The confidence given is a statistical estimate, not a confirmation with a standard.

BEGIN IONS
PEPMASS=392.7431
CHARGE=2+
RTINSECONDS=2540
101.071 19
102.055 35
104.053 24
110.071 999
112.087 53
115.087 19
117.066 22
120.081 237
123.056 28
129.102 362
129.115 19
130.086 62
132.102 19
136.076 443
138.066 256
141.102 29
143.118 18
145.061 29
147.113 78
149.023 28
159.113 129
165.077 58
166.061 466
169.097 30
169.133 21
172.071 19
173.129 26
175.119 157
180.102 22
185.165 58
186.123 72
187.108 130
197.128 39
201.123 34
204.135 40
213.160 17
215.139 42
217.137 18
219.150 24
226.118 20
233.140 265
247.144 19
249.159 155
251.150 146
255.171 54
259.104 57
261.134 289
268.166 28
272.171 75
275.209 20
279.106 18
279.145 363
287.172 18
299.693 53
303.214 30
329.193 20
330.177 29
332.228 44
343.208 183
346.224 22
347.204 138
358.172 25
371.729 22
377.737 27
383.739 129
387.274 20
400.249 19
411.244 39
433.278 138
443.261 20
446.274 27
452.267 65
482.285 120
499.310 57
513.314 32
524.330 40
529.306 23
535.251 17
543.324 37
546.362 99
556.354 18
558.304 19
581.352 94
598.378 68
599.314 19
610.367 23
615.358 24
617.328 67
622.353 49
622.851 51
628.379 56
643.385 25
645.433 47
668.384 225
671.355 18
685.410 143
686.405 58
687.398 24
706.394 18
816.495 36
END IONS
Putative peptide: VSVARPR, probability 0.95
Formula: C33H61N13O9
Precursor error: +0.2 ppm
Share of listed intensity explained: 22%
Bond coverage: 5 of 6
Observed mass: 783.472 Da
Cleavage: one end was not made by the enzyme
Residues whose order the peaks leave open: A4-R5
Fragment matches: 668.38 [y6-NH3] | 343.21 [y6++] | 175.12 [y1] | 685.41 [y6] | 187.11 [b2] | 159.11 [a2] | 383.74 [precursor-H2O++] | 482.29 [y4-NH3] | 581.35 [y5-NH3] | 272.17 [y2] | 598.38 [y5] | 499.31 [y4] | 112.09 [immonium R-NH3] | 299.69 [y5++] | 411.24 [y3-NH3] | 513.31 [b5] | 169.10 [b2-H2O] | 268.17 [b3-H2O] | 610.37 [b6] | 129.12 [immonium R]

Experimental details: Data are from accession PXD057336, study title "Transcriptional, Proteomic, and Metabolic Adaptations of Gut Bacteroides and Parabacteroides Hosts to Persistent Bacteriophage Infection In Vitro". The sample was digested using trypsin. Run on Orbitrap Exploris 480, fragmented with HCD.